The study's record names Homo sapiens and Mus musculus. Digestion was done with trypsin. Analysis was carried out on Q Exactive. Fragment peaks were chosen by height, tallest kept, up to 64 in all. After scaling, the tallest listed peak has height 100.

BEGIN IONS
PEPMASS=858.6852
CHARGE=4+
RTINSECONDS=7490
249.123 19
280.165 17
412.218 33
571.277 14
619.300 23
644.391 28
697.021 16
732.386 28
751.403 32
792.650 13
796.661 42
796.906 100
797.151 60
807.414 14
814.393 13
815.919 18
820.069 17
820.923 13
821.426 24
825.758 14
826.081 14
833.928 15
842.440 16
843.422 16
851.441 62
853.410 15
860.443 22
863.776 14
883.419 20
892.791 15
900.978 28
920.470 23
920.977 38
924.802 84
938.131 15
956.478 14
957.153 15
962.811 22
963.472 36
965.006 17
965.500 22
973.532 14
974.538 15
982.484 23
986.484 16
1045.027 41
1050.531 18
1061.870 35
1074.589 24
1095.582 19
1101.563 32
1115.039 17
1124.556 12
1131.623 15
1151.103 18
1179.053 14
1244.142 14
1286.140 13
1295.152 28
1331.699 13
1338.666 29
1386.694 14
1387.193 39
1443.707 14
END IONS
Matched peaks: 796.906 (y30^4+ M+1) | 924.802 (y26^3+) | 851.441 (y16^2+) | 797.151 (y30^4+ M+2) | 796.661 (y30^4+) | 1045.027 (y19^2+) | 1387.193 (y26^2+ M+1) | 963.472 (b27^3+) | 1061.870 (y30^3+) | 412.218 (internal-PTVN) | 1101.563 (y20^2+) | 751.403 (y14^2+) | 900.978 (y17^2+) | 962.811 (y27^3+) | 965.500 (y18^2+ M+1) | 249.123 (b2) | 815.919 (y15^2+) | 1151.103 (y21^2+) | 965.006 (y18^2+) | 697.021 (y19^3+) | 842.440 (y16-H2O^2+) | 1386.694 (y26^2+) | 807.414 (y15-NH3^2+) | 1443.707 (y27^2+) | 571.277 (internal-PSTGEV) | 1244.142 (y23^2+) | 956.478 (y18-NH3^2+) | 1286.140 (y24-NH3^2+)
Likeliest peptide: TFPTVNPSTGEVIC[Carbamidomethyl]QVAEGDKEDVDKAVKAAR - highly likely
Modifications: carbamidomethylation on C14; Matched intensity: 57%; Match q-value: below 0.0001; Protein match: Aldehyde dehydrogenase, mitochondrial (ALDH2, P05091); Position in protein: 53-84; Organism: Homo sapiens